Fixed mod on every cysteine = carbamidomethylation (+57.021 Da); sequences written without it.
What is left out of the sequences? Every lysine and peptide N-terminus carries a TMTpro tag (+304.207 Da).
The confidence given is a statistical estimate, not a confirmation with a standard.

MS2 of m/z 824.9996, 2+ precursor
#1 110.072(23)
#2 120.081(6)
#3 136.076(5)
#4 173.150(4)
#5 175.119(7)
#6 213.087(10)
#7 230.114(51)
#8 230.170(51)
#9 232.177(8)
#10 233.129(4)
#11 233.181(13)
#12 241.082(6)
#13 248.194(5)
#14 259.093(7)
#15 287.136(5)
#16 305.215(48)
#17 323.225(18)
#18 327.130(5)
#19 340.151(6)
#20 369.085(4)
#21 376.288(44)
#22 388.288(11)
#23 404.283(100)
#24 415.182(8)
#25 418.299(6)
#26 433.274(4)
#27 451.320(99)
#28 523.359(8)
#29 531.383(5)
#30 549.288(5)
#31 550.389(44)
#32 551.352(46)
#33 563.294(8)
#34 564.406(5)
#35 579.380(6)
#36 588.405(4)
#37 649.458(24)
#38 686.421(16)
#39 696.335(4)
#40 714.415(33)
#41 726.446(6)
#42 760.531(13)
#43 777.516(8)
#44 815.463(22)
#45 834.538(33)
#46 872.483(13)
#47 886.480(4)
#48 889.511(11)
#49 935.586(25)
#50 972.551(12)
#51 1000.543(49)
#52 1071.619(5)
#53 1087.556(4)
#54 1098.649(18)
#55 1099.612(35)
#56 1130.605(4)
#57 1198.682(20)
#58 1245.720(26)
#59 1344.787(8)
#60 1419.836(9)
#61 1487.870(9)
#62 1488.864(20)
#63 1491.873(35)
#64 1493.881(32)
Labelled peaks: 451.320 [y1] | 550.389 [y2] | 649.458 [y3] | 777.516 [y4] | 834.538 [y5] | 935.586 [y6] | 1098.649 [y7] | 1245.720 [y8] | 404.283 [b1] | 551.352 [b2] | 714.415 [b3] | 815.463 [b4] | 872.483 [b5] | 1000.543 [b6] | 1099.612 [b7] | 1198.682 [b8] | 376.288 [a1] | 523.359 [a2] | 686.421 [a3] | 972.551 [a6] | 1071.619 [a7] | 287.136 [int(TGQ)] | 120.081 [Imm-F] | 136.076 [Imm-Y] | 305.215 [whole tag]
Leading candidate: VFYTGQVVK
Assignment confidence: 99%
PTMs: only the fixed ones
Precursor error: +0.1 ppm
Backbone bonds with an ion: 8 of 8
Protein match: Protein RRP5 homolog (PDCD11, Q14690)
Protein positions: 585-593
Protein's organism: Homo sapiens
Precursor neutral mass: 1647.985 Da
Order not shown by the fragments: none

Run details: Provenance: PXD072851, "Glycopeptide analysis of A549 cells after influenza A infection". The sample: organism: Homo sapiens; influenza A virus; strain: A549; material: cells; fraction: F14. Proteolytic enzyme: trypsin. Fragmentation | HCD.